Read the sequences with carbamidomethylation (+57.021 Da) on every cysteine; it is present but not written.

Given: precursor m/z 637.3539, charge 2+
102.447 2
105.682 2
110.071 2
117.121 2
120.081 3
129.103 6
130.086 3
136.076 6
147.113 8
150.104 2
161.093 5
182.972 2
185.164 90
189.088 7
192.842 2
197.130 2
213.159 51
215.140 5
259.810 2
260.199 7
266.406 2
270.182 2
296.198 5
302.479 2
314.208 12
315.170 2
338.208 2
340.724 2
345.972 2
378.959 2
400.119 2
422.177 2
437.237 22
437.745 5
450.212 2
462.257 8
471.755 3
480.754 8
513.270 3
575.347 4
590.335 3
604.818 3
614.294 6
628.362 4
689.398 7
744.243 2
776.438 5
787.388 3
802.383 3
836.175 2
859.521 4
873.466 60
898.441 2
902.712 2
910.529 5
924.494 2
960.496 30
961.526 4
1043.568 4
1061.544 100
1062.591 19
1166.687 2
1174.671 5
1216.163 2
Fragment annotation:
y(1): 147.113
y(2): 260.199
y(4): 462.257
y(5): 575.347
y(8): 873.466
y(8)++: 437.237
y(9): 960.496
y(9)++: 480.754
y(10): 1061.544
b(2): 213.159
b(3): 314.208
y(1)-H2O: 129.103
y(1)-NH3: 130.086
y(9)-H2O++: 471.755
b(3)-H2O: 296.198
a(2): 185.164
int. TS-CO: 161.093
int. TS: 189.088
int. IT-H2O: 197.130
int. IT: 215.140
Suggested sequence: VITSPSNLSDLK
Confidence: 0.99
Next best: none found
Mods: none | Precursor error: +0.6 ppm | Intensity explained: 75% | Bonds covered: 7 of 11 | Protein match: Endophilin-B1 (SH3GLB1, Q9Y371)

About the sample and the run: Species of origin: Homo sapiens. Fragmentation | HCD.